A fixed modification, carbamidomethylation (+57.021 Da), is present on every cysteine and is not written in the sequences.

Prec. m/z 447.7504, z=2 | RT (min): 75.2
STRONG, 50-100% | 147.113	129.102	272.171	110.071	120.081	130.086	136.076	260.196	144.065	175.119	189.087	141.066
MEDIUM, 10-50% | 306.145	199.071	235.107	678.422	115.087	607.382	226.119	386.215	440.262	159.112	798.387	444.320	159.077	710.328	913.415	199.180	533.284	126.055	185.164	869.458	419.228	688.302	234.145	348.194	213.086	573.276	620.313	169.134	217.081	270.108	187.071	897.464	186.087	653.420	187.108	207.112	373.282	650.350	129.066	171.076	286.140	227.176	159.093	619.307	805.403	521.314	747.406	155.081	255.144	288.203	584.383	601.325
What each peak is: y(1) at 147.11 | y(1)-H2O at 129.10 | y(1)-NH3 at 130.09 | immonium Y at 136.08 | y(2) at 260.20 | a(2) at 189.09 | internal AYA at 306.15 | b(2)-H2O at 199.07 | y(6) at 678.42 | y(5) at 607.38 | y(4) at 444.32 | internal AYAI at 419.23 | internal YAI at 348.19 | b(2) at 217.08 | b(3)-H2O at 270.11 | y(3) at 373.28
Candidates:
#1 DTAYAIIK: 99%
Molecular formula: C41H67N9O13; Explained intensity: 39%; Organism: Mus musculus; Observed mass: 893.486 Da

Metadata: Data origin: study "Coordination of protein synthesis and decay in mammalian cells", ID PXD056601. The biological source of the sample is Mus musculus. Proteins were cut into peptides with trypsin. Instrument: Orbitrap Exploris 480, HCD.